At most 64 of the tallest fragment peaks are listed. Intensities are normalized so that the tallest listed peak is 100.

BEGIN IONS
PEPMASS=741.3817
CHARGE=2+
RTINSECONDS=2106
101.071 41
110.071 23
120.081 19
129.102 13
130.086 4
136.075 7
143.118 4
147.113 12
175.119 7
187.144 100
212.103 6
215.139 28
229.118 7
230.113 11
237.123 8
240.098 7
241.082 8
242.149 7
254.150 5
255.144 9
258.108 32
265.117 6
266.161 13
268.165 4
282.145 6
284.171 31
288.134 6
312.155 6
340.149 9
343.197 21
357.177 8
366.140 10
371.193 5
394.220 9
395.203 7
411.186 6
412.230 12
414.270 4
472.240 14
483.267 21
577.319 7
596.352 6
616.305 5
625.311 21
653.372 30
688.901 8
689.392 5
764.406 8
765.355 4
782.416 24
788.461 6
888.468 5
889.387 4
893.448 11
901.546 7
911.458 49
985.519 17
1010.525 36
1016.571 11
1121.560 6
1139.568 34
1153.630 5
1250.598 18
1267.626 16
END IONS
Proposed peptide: TLQEVEEGLAQHK (almost certain, 99%)
Modified residues: none | Bond coverage: 11 of 12 | Protein match: Alanine--glyoxylate aminotransferase (AGXT, P21549) | Protein positions: 135-147
Ion assignments:
mz,ion
187.14,a2+
911.46,y8+
101.07,Imm-Q
1010.53,y9+
1139.57,y10+
258.11,int. QE
284.17,y2+
653.37,y6+
215.14,b2+
782.42,y7+
110.07,Imm-H
483.27,y4+
625.31,y11-H2O++
343.20,b3+
1250.60,y11-NH3+
1267.63,y11+
472.24,b4+
266.16,y2-H2O+
129.10,y1-H2O+
147.11,y1+
412.23,y3+
893.45,y8-H2O+
230.11,int. QE-CO
394.22,y3-H2O+
764.41,y7-H2O+
357.18,int. QEV
395.20,y3-NH3+
240.10,int. QE-H2O
229.12,int. EV
242.15,int. LQ
596.35,y5+
1121.56,y10-H2O+
371.19,int. LQE
130.09,y1-NH3+

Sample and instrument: Sample source (organism): Homo sapiens. Sample details: clinical group: histologically normal; time: adult; material: liver; extract: basic reversed-phase peptide fractionation; method: basic reversed-phase fractionation, LTQ Orbitrap Velos; fraction: 22. Fragmented using HCD.